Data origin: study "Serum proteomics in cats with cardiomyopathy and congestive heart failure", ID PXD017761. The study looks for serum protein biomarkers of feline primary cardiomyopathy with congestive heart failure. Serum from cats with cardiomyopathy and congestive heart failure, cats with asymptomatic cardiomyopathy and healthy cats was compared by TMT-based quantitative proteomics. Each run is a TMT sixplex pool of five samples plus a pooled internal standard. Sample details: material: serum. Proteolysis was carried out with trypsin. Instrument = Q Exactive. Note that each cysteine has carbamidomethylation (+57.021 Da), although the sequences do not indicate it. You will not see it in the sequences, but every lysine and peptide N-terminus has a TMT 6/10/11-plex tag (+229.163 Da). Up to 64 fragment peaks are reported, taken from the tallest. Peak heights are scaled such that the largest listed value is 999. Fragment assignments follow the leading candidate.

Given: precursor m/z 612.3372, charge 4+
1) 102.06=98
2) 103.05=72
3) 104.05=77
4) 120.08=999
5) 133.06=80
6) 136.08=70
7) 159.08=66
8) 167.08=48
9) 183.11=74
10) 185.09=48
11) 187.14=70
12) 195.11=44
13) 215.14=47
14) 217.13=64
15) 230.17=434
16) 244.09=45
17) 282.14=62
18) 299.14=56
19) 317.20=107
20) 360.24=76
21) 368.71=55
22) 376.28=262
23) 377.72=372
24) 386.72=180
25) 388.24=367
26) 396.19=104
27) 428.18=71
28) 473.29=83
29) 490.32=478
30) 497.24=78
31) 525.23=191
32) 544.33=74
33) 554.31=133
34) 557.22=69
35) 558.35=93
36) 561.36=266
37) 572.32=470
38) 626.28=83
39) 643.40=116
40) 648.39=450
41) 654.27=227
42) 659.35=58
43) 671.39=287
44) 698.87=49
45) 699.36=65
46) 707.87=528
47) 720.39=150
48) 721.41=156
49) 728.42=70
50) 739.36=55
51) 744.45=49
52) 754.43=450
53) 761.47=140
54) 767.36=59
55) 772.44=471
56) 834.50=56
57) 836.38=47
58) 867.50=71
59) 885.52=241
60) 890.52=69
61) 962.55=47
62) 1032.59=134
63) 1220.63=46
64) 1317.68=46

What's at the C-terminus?
Lysine, K.

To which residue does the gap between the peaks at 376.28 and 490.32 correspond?
The match is asparagine (N): gap 114.04, residue mass 114.04.

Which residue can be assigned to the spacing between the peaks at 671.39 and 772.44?
They sit 101.05 apart, and that matches threonine (T) (residue mass 101.05).

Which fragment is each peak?
376.28 -> y1 +K; 490.32 -> y2 +N; 561.36 -> y3 +A; 648.39 -> y4 +S; 761.47 -> y5 +L; 890.52 -> y6 +E; 1220.63 -> y9 +SNE; 1317.68 -> y10 +P; 659.35 -> y10++; 707.87 -> y11++ +P; 317.20 -> b1 +S; 388.24 -> b2 +A; 572.32 -> b4 +PS; 671.39 -> b5 +V; 772.44 -> b6 +T; 885.52 -> b7 +L; 1032.59 -> b8 +F; 473.29 -> y2-NH3; 544.33 -> y3-NH3; 744.45 -> y5-NH3; 698.87 -> y11-H2O++; 699.36 -> y11-NH3++; 554.31 -> b4-H2O; 754.43 -> b6-H2O; 360.24 -> a2; 643.40 -> a5; 159.08 -> int. SA; 167.08 -> int. PS-H2O; 185.09 -> int. PS; 187.14 -> int. TL-CO; 195.11 -> int. PP; 215.14 -> int. TL; 244.09 -> int. NE; 282.14 -> int. PPS; 299.14 -> int. PSN; 396.19 -> int. PPSN; 428.18 -> int. PSNE; 525.23 -> int. PPSNE; 557.22 -> int. PSNEE; 654.27 -> int. PPSNEE; 102.06 -> imm(E); 120.08 -> imm(F); 230.17 -> whole tag

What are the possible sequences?
SAPSVTLFPPSNEELSANK 0.99

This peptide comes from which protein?
Ig lambda variable (A0A291NHA9), residues 135 to 153; the same sequence is also encoded elsewhere (other genes: 20).

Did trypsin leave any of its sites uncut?
None were missed.

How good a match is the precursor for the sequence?
The theoretical value, m/z 612.3362, yields a relative error of +1.6 ppm.

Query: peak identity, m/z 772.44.
m/z 772.44 = b6; the first 6 residues (SAPSVT), charge 1+.